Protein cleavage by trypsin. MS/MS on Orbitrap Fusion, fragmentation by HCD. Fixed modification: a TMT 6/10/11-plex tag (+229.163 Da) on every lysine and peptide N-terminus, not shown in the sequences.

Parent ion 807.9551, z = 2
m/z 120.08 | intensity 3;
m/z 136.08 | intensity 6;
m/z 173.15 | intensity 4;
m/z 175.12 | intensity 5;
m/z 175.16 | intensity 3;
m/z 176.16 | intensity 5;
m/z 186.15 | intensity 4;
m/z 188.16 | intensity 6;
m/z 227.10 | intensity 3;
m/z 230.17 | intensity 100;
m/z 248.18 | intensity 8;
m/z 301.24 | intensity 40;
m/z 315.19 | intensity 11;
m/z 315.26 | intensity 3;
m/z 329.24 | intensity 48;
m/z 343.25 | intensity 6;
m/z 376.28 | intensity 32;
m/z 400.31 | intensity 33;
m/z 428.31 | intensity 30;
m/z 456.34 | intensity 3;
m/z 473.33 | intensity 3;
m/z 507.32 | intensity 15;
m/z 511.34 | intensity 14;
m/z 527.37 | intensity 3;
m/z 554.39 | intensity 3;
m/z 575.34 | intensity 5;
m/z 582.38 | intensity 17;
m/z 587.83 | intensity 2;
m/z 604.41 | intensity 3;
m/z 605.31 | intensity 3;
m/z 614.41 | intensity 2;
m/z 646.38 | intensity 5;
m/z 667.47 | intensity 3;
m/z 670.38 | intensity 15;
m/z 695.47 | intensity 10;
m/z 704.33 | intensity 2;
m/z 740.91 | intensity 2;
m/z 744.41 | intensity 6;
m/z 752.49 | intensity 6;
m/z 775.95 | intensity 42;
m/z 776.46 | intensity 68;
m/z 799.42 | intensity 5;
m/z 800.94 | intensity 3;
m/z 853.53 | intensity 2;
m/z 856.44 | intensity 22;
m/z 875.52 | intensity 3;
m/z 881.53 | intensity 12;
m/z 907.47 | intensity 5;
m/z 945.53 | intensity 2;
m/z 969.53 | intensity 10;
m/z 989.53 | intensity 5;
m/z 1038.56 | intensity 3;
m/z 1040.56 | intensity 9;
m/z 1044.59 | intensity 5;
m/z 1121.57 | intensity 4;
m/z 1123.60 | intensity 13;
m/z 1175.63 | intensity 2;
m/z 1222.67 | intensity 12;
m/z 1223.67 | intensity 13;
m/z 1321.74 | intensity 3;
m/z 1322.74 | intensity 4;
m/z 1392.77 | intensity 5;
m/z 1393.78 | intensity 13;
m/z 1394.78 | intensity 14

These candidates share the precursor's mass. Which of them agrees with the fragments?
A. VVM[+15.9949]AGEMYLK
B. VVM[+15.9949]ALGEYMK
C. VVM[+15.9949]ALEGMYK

VVM[+15.9949]ALGEYMK, listed as B. Matched b and y ions: 7 for A, 12 for B and 10 for C.

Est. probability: 99%
Peak assignments: 376.28 = y1, 507.32 = y2, 670.38 = y3, 799.42 = y4, 856.44 = y5, 969.53 = y6, 1040.56 = y7, 329.24 = b1, 428.31 = b2, 575.34 = b3, 646.38 = b4, 945.53 = b7, 1123.60 = y8-CH4SO, 1222.67 = y9-CH4SO, 511.34 = b3-CH4SO, 582.38 = b4-CH4SO, 695.47 = b5-CH4SO, 752.49 = b6-CH4SO, 881.53 = b7-CH4SO, 1044.59 = b8-CH4SO, 1175.63 = b9-CH4SO, 301.24 = a1, 400.31 = a2, 775.95 = parent-CH4SO++, 136.08 = imm. Y, 230.17 = whole tag, 776.46 = parent-CH4SO++ 13C, 1223.67 = y9-CH4SO 13C